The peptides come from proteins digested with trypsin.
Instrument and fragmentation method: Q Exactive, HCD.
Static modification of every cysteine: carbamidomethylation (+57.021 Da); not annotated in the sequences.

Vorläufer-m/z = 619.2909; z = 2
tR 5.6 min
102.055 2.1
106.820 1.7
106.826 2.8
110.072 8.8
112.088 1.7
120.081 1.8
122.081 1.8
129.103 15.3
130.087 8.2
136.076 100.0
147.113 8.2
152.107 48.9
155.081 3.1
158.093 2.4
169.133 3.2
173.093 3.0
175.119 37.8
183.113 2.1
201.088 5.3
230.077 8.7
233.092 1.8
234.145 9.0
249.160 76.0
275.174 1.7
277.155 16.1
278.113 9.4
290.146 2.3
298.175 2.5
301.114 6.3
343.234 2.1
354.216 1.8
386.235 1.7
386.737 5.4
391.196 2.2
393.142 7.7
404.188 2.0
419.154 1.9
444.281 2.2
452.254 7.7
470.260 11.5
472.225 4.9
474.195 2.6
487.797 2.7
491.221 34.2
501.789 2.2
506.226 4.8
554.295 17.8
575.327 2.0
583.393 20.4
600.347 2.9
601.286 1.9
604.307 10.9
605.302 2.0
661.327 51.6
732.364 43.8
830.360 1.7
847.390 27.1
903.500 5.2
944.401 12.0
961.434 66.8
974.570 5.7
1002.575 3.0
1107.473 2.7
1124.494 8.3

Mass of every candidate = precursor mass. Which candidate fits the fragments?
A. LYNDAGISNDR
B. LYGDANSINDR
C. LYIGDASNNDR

Select A (LYNDAGISNDR).

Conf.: 90%
Peak labels: 112.088 (Imm-R-NH3), 136.076 (Imm-Y), 158.093 (y1-NH3), 175.119 (y1), 230.077 (int(ND)), 249.160 (a2), 277.155 (b2), 278.113 (int(YN)), 290.146 (y2), 301.114 (int(NDA)), 391.196 (b3), 393.142 (int(YND)), 404.188 (y3), 474.195 (y4-NH3), 491.221 (y4), 506.226 (b4), 604.307 (y5), 661.327 (y6), 732.364 (y7), 830.360 (y8-NH3), 847.390 (y8), 944.401 (y9-NH3), 961.434 (y9), 1107.473 (y10-NH3), 1124.494 (y10)